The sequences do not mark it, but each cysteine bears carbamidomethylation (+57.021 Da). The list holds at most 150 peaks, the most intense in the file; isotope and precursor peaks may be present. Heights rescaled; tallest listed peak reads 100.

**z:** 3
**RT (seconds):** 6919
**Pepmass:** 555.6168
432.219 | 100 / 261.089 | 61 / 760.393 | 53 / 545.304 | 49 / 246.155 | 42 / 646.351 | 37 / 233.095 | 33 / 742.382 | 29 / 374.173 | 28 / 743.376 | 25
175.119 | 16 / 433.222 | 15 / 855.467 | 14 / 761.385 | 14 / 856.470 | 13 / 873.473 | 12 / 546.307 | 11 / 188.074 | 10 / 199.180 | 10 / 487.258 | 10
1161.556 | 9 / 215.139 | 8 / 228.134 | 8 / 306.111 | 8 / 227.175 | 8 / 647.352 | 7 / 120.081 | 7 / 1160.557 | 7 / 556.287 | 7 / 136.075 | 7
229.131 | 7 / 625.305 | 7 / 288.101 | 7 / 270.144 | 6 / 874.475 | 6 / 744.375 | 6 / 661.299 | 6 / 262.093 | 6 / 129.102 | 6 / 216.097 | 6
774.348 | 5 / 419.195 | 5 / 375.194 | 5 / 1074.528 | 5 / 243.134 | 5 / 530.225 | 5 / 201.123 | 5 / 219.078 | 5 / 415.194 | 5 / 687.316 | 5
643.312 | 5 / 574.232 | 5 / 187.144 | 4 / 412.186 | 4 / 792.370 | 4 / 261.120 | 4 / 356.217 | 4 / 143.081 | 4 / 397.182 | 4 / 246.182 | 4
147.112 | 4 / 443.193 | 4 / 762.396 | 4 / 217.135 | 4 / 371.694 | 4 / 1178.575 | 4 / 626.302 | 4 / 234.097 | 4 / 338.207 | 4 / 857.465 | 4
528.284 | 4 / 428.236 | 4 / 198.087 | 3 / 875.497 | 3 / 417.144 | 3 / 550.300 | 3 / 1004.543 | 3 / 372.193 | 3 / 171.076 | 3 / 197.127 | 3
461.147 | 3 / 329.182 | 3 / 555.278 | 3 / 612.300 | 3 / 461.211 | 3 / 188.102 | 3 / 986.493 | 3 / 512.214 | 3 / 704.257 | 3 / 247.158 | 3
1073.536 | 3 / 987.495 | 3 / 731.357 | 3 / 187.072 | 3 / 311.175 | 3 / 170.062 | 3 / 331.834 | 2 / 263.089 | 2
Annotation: 175.12 y1, 187.07 internal GE, 187.14 internal TL-CO, 188.10 y3++, 197.13 internal TL-H2O, 198.09 internal NT-H2O, 199.18 internal IL-CO, 201.12 internal LS, 215.14 internal TL, 216.10 internal NT, 219.08 internal SM, 227.18 internal IL, 228.13 internal LN, 229.13 y2-NH3, 233.10 a2, 234.10 a2 13C, 243.13 internal EI, 246.16 y2, 247.16 y2 13C, 261.09 b2, 262.09 b2 13C, 288.10 internal SSM-H2O, 306.11 internal SSM, 329.18 internal LNT, 338.21 internal EIL-H2O, 356.22 internal EIL, 371.69 y7-H2O++, 372.19 y7-H2O++ 13C, 374.17 b3, 375.19 y3, 415.19 y4-NH3, 419.20 internal LSSM, 428.24 y8-H2O++, 432.22 y4, 433.22 y4 13C, 487.26 b4, 545.30 y5, 546.31 y5 13C, 643.31 b6-H2O, 646.35 y6, 647.35 y6 13C, 742.38 y7-H2O, 760.39 y7, 774.35 b7-H2O, 855.47 y8-H2O, 856.47 y8-H2O 13C, 857.47 y8-H2O 13C2, 873.47 y8, 874.48 y8 13C, 1073.54 y10-H2O, 1074.53 y10-NH3, 1161.56 y11-NH3, 1178.58 y11
Candidate: MEILSSMLNTLGEAR - 99%
Modified residues: none; Molecular formula: C69H121N19O24S2; Calculated monoisotopic mass: 1663.8273 Da; Intensity explained: 76%; Bonds covered: 11 of 14; Observed mass: 1663.829 Da; Order not shown by the fragments: M1-E2, S5-M7

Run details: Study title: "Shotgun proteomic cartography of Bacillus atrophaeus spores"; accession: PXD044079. Organism: Bacillus atrophaeus ATCC 9372. Conditions of this sample: strain: ATCC 9372; material: spores; extract: SDS-PAGE single band, trypsin digest. Digestion: trypsin. Instrument of acquisition: Q Exactive HF.